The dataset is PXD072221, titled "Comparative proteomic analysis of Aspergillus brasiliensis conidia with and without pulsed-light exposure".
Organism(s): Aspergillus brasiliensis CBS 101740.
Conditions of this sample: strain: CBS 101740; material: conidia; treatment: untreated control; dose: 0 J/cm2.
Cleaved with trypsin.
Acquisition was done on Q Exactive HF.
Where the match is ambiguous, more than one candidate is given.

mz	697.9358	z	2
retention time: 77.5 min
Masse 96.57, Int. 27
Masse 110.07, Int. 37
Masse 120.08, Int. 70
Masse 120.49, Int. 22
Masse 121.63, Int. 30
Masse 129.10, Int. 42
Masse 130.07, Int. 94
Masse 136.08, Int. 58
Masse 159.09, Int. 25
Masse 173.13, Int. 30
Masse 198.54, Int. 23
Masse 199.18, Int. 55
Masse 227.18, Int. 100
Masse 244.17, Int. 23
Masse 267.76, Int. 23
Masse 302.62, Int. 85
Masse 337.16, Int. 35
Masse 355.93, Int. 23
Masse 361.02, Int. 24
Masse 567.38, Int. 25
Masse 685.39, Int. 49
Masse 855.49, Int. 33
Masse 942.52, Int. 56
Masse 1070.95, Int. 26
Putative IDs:
1. ILLLSGIGPAAELK, probability 90%
Formula: C65H115N15O18
Calculated mass: 1393.8545 Da
Intensity explained: 33%
Bonds covered: 4 of 13
From protein: Glucose-methanol-choline oxidoreductase N-terminal domain-containing protein (ASPBRDRAFT_134278, A0A1L9U9G4)
Location: 280-293
Species: Aspergillus brasiliensis
Neutral mass: 1393.857 Da
Residues the ladder does not order: G6-I7, G8-K14
Labelled peaks:
| m/z | ion |
|---|---|
| 685.39 | y7 |
| 855.49 | y9 |
| 942.52 | y10 |
| 227.18 | b2 |
| 129.10 | y1-H2O |
| 199.18 | a2 |